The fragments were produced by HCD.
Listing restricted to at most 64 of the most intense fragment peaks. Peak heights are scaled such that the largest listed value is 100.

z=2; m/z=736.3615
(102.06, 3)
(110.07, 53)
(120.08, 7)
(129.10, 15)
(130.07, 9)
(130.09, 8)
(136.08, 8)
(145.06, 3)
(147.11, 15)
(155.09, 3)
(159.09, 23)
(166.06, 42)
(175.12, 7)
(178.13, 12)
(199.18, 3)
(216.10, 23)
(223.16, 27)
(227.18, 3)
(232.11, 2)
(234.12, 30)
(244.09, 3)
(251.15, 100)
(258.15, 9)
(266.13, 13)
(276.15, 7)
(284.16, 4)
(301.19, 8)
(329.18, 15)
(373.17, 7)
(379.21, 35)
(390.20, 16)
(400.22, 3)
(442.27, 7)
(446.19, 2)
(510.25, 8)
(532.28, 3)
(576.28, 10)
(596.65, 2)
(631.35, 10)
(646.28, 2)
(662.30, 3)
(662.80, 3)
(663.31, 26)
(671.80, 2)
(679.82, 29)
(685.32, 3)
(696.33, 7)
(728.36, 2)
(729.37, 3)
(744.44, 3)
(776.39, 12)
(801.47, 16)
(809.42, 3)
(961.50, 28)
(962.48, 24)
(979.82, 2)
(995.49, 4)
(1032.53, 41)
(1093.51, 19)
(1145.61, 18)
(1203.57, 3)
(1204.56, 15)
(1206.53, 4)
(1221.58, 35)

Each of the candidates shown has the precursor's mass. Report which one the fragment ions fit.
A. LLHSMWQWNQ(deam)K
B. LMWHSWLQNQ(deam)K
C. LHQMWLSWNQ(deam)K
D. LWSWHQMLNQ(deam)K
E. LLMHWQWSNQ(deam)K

C. Matched ions (b and y): 7 for A, 5 for B, 15 for C, 5 for D and 8 for E.

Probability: 99%
What each peak is:
H immonium: 110.07
y1-18: 129.10
y1-17: 130.09
y1: 147.11
W immonium: 159.09
int NQ(deam)-28: 216.10
a2: 223.16
int NQ(deam): 244.09
b2: 251.15
y2-18: 258.15
int HQ: 266.13
y2: 276.15
y3-17: 373.17
b3: 379.21
y3: 390.20
int QMW: 446.19
b4: 510.25
y4: 576.28
y5-17: 646.28
y5: 663.31
y10^2: 679.82
b5: 696.33
y6: 776.39
b6: 809.42
y7: 962.48
y8: 1093.51
y9-18: 1203.57
y9-17: 1204.56
y9: 1221.58